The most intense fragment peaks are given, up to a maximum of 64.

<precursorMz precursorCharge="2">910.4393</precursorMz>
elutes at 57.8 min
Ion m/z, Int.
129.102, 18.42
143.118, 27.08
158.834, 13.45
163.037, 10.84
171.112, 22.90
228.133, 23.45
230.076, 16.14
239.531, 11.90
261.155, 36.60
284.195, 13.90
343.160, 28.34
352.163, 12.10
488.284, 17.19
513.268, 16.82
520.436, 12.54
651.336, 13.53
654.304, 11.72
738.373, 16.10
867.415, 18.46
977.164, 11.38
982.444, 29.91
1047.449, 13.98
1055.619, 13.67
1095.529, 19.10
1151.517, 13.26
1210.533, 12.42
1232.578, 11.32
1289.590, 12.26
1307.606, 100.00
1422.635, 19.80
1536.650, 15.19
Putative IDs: {"GLINDPDIDESYNINK": "99%"}
Chemical formula: C78H122N20O30
Theoretical neutral mass: 1818.8636 Da
Error: +0.3 ppm
Cleavages seen: 11 of 15
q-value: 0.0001
Source protein: Phospho-2-dehydro-3-deoxyheptonate aldolase (ASPBRDRAFT_137439, A0A1L9U532)
Residues: 111-126
Measured neutral mass: 1818.864 Da
Order taken from the database: G1-L2, P6-D7, N13-I14, N15-K16
Fragment assignments:
1307.606 → y11
261.155 → y2
982.444 → y8
343.160 → internal IND
143.118 → a2
228.133 → internal IN
171.112 → b2
1422.635 → y12
1095.529 → y9
867.415 → y7
129.102 → y1-18
488.284 → y4
513.268 → b5
230.076 → internal ND
738.373 → y6
284.195 → b3
651.336 → y5
1151.517 → b11-18
1289.590 → y11-18
654.304 → y11^2

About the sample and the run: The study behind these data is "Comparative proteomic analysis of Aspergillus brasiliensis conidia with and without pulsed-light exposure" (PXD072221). Source organism: Aspergillus brasiliensis CBS 101740. Conditions of this sample: strain: CBS 101740; material: conidia; treatment: pulsed light; dose: 1.24 J/cm2. Proteolytic enzyme: trypsin. The peptides were measured on Q Exactive HF.